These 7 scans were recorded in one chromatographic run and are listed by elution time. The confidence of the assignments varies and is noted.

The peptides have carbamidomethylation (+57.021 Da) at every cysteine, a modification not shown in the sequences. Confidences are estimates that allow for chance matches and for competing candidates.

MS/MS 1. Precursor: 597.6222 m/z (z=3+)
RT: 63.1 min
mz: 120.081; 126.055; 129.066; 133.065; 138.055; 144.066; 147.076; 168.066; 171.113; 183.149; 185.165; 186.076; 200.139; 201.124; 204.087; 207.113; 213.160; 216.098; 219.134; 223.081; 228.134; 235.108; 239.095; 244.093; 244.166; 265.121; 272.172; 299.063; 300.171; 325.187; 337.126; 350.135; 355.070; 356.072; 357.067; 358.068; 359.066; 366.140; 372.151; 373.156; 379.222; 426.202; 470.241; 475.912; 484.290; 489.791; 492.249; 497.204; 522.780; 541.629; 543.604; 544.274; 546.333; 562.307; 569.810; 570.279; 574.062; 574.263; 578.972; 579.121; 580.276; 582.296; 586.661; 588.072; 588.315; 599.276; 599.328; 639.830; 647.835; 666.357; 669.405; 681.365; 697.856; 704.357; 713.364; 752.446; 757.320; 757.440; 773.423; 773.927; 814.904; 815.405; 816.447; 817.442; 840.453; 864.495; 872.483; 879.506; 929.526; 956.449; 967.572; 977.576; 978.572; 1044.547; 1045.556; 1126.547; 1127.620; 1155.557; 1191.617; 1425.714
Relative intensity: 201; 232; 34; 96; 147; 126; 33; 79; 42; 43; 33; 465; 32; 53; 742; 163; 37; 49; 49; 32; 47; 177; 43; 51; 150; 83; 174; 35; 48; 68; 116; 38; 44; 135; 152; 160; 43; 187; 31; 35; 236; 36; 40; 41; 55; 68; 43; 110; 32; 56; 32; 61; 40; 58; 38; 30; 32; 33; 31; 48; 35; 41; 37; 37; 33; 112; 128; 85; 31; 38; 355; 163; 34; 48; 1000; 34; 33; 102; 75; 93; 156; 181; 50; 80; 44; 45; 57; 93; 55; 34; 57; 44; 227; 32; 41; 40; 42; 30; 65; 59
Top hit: FSFDIM[Oxidation]PTARPK and O-linked sugar of composition HexNAc1Hex1 (+365.132 Da), position not fixed by the fragments 90%
Assigned peaks: {"120.081": "immonium F", "138.055": "HexNAc fragment", "144.066": "HexNAc fragment", "168.066": "HexNAc-2H2O", "186.076": "HexNAc-H2O", "204.087": "HexNAc", "207.113": "a2", "235.108": "b2", "244.166": "y2", "350.135": "internal SFD", "366.140": "HexHexNAc", "475.912": "Y0+++", "497.204": "b4", "522.780": "y9++", "543.604": "Y1+++", "639.830": "y11++", "669.405": "y6", "713.364": "Y0++", "752.446": "y7-CH4SO", "757.320": "b6", "814.904": "Y1++", "815.405": "Y1++ M+1", "816.447": "y7", "929.526": "y8", "1044.547": "y9", "1045.556": "y9 M+1", "1127.620": "y10-CH4SO", "1191.617": "y10", "1425.714": "Y0"}

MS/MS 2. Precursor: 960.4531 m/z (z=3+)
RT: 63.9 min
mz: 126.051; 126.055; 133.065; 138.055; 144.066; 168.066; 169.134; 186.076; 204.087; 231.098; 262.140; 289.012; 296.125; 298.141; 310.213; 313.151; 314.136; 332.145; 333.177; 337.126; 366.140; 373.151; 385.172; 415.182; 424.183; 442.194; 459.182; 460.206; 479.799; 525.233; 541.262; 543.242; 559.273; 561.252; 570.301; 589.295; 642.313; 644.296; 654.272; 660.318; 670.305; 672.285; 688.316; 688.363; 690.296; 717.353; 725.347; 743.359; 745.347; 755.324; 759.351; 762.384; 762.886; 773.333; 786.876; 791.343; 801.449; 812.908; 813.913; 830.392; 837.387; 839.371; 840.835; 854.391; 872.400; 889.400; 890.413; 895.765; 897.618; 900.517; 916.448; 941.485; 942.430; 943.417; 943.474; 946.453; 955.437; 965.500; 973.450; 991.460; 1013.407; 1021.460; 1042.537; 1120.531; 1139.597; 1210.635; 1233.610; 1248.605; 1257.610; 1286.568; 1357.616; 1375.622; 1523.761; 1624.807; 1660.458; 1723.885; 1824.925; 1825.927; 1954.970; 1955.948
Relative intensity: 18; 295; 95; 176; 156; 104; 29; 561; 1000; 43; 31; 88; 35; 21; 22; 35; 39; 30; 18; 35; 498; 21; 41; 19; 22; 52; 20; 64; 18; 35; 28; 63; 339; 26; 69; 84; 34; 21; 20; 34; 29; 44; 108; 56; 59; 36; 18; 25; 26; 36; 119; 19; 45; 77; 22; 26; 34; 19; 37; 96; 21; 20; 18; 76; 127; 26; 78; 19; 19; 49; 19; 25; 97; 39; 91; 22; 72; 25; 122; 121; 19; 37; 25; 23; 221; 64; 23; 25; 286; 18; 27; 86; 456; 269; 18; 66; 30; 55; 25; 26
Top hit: TETGATETVTPSEAPVLAAEPEADK, carrying O-linked sugar of composition HexNAc1Hex1 (+365.132 Da) at an undetermined site 90%
Assigned peaks: {"138.055": "HexNAc fragment", "144.066": "HexNAc fragment", "168.066": "HexNAc-2H2O", "186.076": "HexNAc-H2O", "204.087": "HexNAc", "231.098": "b2", "262.140": "y2", "298.141": "internal EAP", "310.213": "internal PVL", "314.136": "b3-H2O", "332.145": "b3", "333.177": "y3", "366.140": "HexHexNAc", "385.172": "internal PSEA", "415.182": "internal TPSE", "442.194": "b5-H2O", "460.206": "b5", "541.262": "y5-H2O", "543.242": "b6-H2O", "559.273": "y5", "561.252": "b6", "570.301": "y11++", "670.305": "y6-H2O", "672.285": "b7-H2O", "688.316": "y6", "690.296": "b7", "759.351": "y7", "762.384": "y15++", "773.333": "b8-H2O", "791.343": "b8", "812.908": "y16++", "830.392": "y8", "872.400": "b9-H2O", "890.413": "b9", "943.474": "y9", "973.450": "b10-H2O", "991.460": "b10", "1042.537": "y10", "1139.597": "y11", "1210.635": "y12", "1257.610": "Y0++", "1286.568": "b13-H2O", "1357.616": "b14-H2O", "1375.622": "b14", "1523.761": "y15", "1624.807": "y16", "1723.885": "y17", "1824.925": "y18", "1825.927": "y18 M+1", "1955.948": "b20"}

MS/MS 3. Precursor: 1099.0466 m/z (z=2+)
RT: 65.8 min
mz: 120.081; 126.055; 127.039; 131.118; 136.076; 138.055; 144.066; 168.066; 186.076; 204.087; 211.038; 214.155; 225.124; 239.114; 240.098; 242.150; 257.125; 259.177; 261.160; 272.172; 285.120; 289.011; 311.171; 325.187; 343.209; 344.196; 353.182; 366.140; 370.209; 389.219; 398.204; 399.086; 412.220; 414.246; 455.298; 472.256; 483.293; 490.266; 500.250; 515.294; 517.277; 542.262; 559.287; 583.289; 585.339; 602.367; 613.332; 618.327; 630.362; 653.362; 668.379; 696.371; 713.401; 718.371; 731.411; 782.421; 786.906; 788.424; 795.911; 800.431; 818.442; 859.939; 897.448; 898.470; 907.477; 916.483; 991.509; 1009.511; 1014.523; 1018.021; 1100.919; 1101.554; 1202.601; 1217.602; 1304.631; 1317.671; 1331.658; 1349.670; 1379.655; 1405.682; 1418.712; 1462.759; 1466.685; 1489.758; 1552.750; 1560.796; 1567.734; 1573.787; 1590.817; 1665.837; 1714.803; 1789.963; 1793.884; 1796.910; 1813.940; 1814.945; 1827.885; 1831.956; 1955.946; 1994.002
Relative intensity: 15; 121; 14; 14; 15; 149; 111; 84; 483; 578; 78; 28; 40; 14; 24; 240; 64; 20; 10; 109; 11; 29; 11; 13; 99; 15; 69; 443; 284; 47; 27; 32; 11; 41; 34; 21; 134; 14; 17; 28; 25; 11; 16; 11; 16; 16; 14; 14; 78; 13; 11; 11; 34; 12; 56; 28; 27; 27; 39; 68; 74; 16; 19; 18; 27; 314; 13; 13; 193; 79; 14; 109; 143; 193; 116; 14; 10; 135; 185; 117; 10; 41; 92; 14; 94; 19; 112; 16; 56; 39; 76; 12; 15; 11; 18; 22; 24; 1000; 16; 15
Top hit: IQQLFTSPESSVTAAPR and O-linked sugar of composition HexNAc1Hex1 (+365.132 Da), position not fixed by the fragments 90%
Assigned peaks: {"120.081": "immonium F", "138.055": "HexNAc fragment", "144.066": "HexNAc fragment", "168.066": "HexNAc-2H2O", "186.076": "HexNAc-H2O", "204.087": "HexNAc", "214.155": "a2", "225.124": "b2-NH3", "242.150": "b2", "257.125": "internal QQ", "261.160": "internal LF", "272.172": "y2", "343.209": "y3", "353.182": "b3-NH3", "366.140": "HexHexNAc", "370.209": "b3", "389.219": "internal QLF", "414.246": "y4", "455.298": "a4", "483.293": "b4", "490.266": "internal QLFT", "515.294": "y5", "517.277": "internal QQLF", "602.367": "a5", "613.332": "b5-NH3", "630.362": "b5", "713.401": "b6-H2O", "731.411": "b6", "786.906": "y15-H2O++", "788.424": "y8", "795.911": "y15++", "800.431": "b7-H2O", "818.442": "b7", "859.939": "y16++", "898.470": "b8-NH3", "916.483": "Y0++", "1014.523": "y10", "1018.021": "Y1++", "1101.554": "y11", "1202.601": "y12", "1317.671": "b12", "1331.658": "y13-H2O", "1349.670": "y13", "1418.712": "b13", "1462.759": "y14", "1489.758": "b14", "1560.796": "b15", "1573.787": "y15-NH3", "1590.817": "y15", "1831.956": "Y0"}

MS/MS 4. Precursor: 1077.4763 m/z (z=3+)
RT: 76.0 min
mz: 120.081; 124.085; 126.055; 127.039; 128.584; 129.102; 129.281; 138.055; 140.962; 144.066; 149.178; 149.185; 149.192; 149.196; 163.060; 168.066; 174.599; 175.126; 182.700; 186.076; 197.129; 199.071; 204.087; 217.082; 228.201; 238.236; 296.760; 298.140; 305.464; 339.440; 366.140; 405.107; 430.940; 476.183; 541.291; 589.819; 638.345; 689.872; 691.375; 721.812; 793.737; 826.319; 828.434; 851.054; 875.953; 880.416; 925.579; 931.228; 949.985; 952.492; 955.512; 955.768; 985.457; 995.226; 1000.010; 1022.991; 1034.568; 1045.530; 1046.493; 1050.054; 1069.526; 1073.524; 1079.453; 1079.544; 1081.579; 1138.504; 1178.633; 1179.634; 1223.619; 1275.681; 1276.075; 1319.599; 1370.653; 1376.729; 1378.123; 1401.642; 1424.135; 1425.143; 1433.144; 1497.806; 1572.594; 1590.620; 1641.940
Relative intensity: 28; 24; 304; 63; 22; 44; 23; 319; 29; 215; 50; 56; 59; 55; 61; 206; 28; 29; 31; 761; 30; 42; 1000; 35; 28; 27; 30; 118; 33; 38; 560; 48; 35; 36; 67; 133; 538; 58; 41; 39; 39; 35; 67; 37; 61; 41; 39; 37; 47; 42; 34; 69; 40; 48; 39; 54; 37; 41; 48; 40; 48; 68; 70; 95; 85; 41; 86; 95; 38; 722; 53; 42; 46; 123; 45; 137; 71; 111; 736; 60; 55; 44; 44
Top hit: DTVCEDM[Oxidation]TFSTWTPPPGVHSQTLSR with O-linked sugar of composition HexNAc1Hex1 (+365.132 Da) (unlocalised) 90%
Assigned peaks: {"120.081": "immonium F", "138.055": "HexNAc fragment", "144.066": "HexNAc fragment", "168.066": "HexNAc-2H2O", "186.076": "HexNAc-H2O", "199.071": "b2-H2O", "204.087": "HexNAc", "217.082": "b2", "298.140": "b3-H2O", "366.140": "HexHexNAc", "405.107": "internal CED", "476.183": "b4", "541.291": "y10++", "589.819": "y11++", "638.345": "y12++", "691.375": "y6", "828.434": "y7", "875.953": "y16++", "955.768": "Y0+++", "1000.010": "y18++", "1073.524": "y19++", "1081.579": "y10", "1178.633": "y11", "1179.634": "y11 M+1", "1275.681": "y12", "1376.729": "y13", "1433.144": "Y0++", "1572.594": "b13-H2O", "1590.620": "b13"}

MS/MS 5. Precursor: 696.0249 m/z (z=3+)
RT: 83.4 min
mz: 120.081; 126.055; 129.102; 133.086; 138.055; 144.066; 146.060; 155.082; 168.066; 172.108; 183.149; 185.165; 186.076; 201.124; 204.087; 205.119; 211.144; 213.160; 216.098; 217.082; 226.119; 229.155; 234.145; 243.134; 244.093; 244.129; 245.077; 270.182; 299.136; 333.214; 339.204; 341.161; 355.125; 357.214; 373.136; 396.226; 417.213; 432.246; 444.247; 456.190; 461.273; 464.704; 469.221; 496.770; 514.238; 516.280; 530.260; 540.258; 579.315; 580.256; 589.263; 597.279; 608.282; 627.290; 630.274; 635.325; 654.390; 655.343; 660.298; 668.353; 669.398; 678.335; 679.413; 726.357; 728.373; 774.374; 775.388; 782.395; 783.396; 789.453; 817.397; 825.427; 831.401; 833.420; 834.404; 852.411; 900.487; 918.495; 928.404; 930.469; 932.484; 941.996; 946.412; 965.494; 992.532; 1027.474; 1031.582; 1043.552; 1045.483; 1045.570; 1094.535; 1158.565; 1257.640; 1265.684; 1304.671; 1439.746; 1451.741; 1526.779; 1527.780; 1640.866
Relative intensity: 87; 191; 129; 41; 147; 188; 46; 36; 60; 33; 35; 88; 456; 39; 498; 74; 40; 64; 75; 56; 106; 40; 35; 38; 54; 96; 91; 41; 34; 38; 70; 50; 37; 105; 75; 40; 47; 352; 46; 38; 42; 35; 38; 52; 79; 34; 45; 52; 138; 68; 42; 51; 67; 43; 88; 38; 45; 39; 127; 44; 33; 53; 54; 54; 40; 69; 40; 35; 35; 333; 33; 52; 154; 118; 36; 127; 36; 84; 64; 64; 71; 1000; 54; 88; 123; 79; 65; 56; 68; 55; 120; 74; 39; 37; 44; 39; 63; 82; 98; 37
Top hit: DKISSSSFIEPIFPTSK with O-linked sugar of composition HexNAc1 (+203.079 Da); the site is not settled 90%
Assigned peaks: {"120.081": "immonium F", "129.102": "y1-H2O", "138.055": "HexNAc fragment", "144.066": "HexNAc fragment", "168.066": "HexNAc-2H2O", "183.149": "internal PI-CO", "186.076": "HexNAc-H2O", "201.124": "internal IS", "204.087": "HexNAc", "211.144": "internal PI", "226.119": "b2-H2O", "234.145": "y2", "243.134": "internal IE", "244.129": "b2", "339.204": "b3-H2O", "357.214": "b3", "432.246": "y4", "444.247": "b4", "579.315": "y5", "668.353": "y12-NH3++", "789.453": "y7", "825.427": "b15++", "834.404": "b8-H2O", "852.411": "b8", "900.487": "y8-H2O", "918.495": "y8", "941.996": "Y0++", "965.494": "b9", "1031.582": "y9", "1094.535": "b10", "1265.684": "y11", "1304.671": "b12", "1439.746": "y13", "1451.741": "b13", "1526.779": "y14", "1527.780": "y14 M+1"}

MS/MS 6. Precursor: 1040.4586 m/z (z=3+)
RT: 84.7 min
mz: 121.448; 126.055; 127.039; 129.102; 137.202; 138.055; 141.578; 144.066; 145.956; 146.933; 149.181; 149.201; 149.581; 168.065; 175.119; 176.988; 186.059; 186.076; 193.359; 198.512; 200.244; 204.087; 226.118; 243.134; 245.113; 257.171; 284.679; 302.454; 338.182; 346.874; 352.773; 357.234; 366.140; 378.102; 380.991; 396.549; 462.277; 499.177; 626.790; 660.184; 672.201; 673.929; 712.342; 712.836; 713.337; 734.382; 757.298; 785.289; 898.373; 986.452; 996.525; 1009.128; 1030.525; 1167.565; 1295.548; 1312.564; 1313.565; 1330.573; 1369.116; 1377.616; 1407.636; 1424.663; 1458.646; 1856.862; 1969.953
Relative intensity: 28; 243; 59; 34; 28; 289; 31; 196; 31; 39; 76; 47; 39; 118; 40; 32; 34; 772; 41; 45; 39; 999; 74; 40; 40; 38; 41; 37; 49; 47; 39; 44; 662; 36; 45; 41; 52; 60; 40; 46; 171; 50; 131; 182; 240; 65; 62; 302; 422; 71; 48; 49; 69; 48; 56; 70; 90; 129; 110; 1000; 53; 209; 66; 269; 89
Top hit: unidentified

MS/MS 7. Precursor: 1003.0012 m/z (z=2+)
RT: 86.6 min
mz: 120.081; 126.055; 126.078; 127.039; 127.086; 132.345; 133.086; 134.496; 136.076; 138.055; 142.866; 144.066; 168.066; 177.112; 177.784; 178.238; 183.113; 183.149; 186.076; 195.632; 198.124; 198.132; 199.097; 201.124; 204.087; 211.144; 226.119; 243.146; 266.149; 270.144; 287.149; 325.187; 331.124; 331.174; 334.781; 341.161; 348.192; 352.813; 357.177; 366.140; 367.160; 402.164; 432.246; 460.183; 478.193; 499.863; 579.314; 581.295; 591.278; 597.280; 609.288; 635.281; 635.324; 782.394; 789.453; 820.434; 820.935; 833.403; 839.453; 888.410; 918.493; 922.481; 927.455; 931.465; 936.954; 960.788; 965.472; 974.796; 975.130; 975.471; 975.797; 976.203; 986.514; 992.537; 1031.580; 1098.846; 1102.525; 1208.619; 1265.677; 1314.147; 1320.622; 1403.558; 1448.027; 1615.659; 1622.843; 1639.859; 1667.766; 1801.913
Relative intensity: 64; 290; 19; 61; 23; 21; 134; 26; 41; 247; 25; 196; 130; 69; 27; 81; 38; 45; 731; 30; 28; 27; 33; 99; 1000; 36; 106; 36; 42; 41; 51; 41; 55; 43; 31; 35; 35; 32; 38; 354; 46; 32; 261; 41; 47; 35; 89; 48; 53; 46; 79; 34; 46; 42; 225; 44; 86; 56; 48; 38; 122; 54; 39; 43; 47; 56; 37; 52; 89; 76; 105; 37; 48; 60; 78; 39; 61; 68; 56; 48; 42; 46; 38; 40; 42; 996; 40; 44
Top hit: ISSSSFIEPIFPTSK plus O-linked sugar of composition HexNAc1Hex1 (+365.132 Da), site not determined 90%
Assigned peaks: {"120.081": "immonium F", "138.055": "HexNAc fragment", "144.066": "HexNAc fragment", "168.066": "HexNAc-2H2O", "183.113": "b2-H2O", "183.149": "internal PI-CO", "186.076": "HexNAc-H2O", "201.124": "b2", "204.087": "HexNAc", "211.144": "internal PI", "270.144": "b3-H2O", "348.192": "internal SFI", "357.177": "b4-H2O", "366.140": "HexHexNAc", "432.246": "y4", "579.314": "y5", "581.295": "a6", "591.278": "b6-H2O", "609.288": "b6", "789.453": "y7", "820.434": "Y0++", "820.935": "Y0++ M+1", "833.403": "b8-H2O", "918.493": "y8", "1031.580": "y9", "1208.619": "b11", "1265.677": "y11", "1639.859": "Y0"}

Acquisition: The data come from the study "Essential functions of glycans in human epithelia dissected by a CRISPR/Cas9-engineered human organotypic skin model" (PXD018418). The sample originates from Homo sapiens. Human N/TERT-1 keratinocytes, used to build CRISPR/Cas9-engineered organotypic skin tissues, were profiled for O-GalNAc glycoproteome. Digests were desialylated, enriched by Jacalin lectin weak affinity chromatography and fractionated at high pH before ETD/HCD analysis. Sample conditions: run type: fraction series; strain: N/TERT-1 keratinocytes; material: cells; medium: Keratinocyte Serum-free Medium; extract: Jacalin LWAC O-GalNAc glycopeptide enrichment after neuraminidase; fraction: high pH fraction 4. enzyme=trypsin. Data were collected on Orbitrap Fusion Lumos.